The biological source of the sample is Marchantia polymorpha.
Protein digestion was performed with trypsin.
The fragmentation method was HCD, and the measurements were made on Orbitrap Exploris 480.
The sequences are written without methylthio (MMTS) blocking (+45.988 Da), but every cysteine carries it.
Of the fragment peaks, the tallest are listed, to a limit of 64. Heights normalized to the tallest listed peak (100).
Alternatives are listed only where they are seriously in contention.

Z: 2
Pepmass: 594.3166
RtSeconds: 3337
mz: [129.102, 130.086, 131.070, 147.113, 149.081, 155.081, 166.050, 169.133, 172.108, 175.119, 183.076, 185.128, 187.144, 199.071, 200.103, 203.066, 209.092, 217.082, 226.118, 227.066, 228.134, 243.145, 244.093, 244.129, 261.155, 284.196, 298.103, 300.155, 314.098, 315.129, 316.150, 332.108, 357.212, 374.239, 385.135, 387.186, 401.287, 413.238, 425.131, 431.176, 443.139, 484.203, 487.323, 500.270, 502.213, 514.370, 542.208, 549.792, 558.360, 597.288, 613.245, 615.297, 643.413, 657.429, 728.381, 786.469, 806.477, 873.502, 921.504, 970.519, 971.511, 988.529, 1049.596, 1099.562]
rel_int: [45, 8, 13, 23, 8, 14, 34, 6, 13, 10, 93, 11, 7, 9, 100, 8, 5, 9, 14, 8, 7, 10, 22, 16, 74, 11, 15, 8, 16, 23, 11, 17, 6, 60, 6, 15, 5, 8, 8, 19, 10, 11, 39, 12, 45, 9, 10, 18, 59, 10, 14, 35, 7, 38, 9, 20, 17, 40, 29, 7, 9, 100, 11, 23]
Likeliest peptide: AQDSEVALLNK
Estimated confidence: 0.99
Other contenders: nothing close
Modifications: none
Formula: C50H86N14O19
Monoisotopic mass: 1186.6194 Da
Mass error: -0.6 ppm
Explained intensity: 75%
Organism: Marchantia polymorpha
Measured neutral mass: 1186.619 Da
Order not shown by the fragments: A1-Q2
What each peak is: [(129.102, "y1-H2O"), (130.086, "y1-NH3"), (147.113, "y1"), (172.108, "a2"), (183.076, "b2-NH3"), (185.128, "internal-AL"), (199.071, "internal-SE-H2O"), (200.103, "b2"), (203.066, "internal-DS"), (217.082, "internal-SE"), (228.134, "internal-LN"), (243.145, "y2-H2O"), (244.093, "internal-QD"), (244.129, "y2-NH3"), (261.155, "y2"), (284.196, "internal-VAL"), (298.103, "b3-NH3"), (300.155, "internal-EVA"), (314.098, "internal-DSE-H2O"), (315.129, "b3"), (316.150, "internal-SEV"), (332.108, "internal-DSE"), (357.212, "y3-NH3"), (374.239, "y3"), (385.135, "b4-NH3"), (387.186, "internal-SEVA"), (413.238, "internal-EVAL"), (431.176, "internal-DSEV"), (487.323, "y4"), (549.792, "y10-H2O(2+)"), (558.360, "y5"), (613.245, "b6-NH3"), (657.429, "y6"), (786.469, "y7"), (873.502, "y8"), (970.519, "y9-H2O"), (971.511, "y9-NH3"), (988.529, "y9"), (1099.562, "y10-NH3")]